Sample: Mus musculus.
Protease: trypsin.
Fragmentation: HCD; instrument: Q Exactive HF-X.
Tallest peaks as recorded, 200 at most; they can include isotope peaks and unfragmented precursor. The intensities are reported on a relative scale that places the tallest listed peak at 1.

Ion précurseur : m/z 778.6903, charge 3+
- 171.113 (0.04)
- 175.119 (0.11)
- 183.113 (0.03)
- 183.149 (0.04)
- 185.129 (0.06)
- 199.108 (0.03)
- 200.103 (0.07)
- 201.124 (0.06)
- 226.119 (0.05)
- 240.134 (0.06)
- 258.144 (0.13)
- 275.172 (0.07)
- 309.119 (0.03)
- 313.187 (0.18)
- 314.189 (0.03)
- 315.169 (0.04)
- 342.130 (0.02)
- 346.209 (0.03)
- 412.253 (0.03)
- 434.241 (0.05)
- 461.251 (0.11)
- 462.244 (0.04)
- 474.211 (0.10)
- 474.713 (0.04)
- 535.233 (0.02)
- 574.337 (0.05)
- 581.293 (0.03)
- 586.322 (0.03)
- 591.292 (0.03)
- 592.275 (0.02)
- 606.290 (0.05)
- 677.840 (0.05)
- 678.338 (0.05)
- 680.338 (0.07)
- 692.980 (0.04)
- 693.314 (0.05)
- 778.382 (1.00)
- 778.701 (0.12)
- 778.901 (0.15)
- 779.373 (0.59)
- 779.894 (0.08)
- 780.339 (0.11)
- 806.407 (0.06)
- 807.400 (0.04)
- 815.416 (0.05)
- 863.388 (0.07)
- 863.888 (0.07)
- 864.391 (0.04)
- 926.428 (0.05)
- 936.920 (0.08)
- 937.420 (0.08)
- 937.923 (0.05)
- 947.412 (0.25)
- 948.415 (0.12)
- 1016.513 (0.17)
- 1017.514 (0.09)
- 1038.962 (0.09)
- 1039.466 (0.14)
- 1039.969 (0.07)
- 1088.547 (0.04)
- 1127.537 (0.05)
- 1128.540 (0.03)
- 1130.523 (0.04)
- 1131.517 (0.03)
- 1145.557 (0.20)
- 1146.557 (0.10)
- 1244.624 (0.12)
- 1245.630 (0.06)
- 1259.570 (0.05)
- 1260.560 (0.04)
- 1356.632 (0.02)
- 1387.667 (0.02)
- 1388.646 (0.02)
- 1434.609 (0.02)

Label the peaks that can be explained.
947.412 [y8], 1039.466 [y17++ isotope], 258.144 [b3], 948.415 [y8 isotope], 474.211 [y8++], 1038.962 [y17++], 936.920 [y15++], 937.420 [y15++ isotope], 1039.969 [y17++ 2nd isotope], 863.888 [y14++ isotope], 275.172 [y2], 863.388 [y14++], 240.134 [b3-H2O], 434.241 [a5], 693.314 [y17+++ isotope], 1259.570 [b11], 937.923 [y15++ 2nd isotope], 606.290 [y5], 864.391 [y14++ 2nd isotope], 692.980 [y17+++], 315.169 [b4], 474.713 [y8++ isotope], 462.244 [b5], 346.209 [y3], 591.292 [b6-H2O], 342.130 [PED internal], 1387.667 [b12], 1434.609 [y12]

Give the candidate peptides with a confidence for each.
SGLGFFYKDEDKPEDEMAQK, firm, 99%